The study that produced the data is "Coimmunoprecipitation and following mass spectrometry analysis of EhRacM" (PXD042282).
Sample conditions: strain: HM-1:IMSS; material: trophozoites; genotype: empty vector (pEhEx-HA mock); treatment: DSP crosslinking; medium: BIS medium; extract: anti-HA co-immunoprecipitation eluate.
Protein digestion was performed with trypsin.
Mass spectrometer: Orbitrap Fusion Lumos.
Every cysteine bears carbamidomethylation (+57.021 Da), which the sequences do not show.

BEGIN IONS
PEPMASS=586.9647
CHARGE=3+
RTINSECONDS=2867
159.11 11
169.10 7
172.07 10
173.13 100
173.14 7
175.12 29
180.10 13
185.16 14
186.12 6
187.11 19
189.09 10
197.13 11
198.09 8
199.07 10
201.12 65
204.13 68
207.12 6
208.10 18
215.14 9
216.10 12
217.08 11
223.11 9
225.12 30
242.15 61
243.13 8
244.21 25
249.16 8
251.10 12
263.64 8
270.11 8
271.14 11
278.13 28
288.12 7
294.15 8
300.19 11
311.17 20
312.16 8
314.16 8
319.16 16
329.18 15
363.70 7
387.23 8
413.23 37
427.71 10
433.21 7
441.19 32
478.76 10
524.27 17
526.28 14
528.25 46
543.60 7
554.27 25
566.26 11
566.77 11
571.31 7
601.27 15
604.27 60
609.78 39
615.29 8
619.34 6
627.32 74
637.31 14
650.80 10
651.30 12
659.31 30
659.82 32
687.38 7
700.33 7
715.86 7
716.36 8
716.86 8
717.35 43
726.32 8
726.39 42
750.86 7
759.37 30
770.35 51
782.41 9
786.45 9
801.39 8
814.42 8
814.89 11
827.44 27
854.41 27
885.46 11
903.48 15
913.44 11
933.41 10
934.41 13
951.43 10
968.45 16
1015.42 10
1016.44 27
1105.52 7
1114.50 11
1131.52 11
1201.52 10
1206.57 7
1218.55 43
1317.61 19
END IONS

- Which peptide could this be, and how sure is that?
  LQSIVSYNHLGNNDGK (0.99)

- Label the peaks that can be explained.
  y2 204.13
b2 242.15
y6 604.27
int(YNHL) 528.25
y11 1218.55
y7 717.35
y11²⁺ 609.78
y12²⁺ isotope 659.82
y14²⁺ 759.37
b2-NH3 225.12
y12²⁺ 659.31
y8 854.41
b3-H2O 311.17
y2-NH3 187.11
y3 319.16
y9 968.45
b3 329.18
y12-NH3²⁺ isotope 651.30
y10²⁺ isotope 566.77
int(SIV) 300.19
y10²⁺ 566.26
y10-NH3 1114.50
y15-NH3²⁺ 814.89
y10 1131.52
y11-NH3 1201.52
y9-NH3 951.43
y8²⁺ 427.71
y12-NH3²⁺ 650.80
y13²⁺ 2nd isotope 716.86
b3-NH3 312.16
y13²⁺ isotope 716.36
int(SIVS) 387.23
y4 433.21
y14-NH3²⁺ 750.86
y13²⁺ 715.86
y7-NH3 700.33
y2-H2O 186.12

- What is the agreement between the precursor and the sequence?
  Taking 586.9638 as the calculated m/z, the error equals +1.5 ppm.

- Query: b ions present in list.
  b2 and b3.

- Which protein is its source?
  Inositol-3-phosphate synthase (EHI_070720, C4M5S9), residues 323 to 338.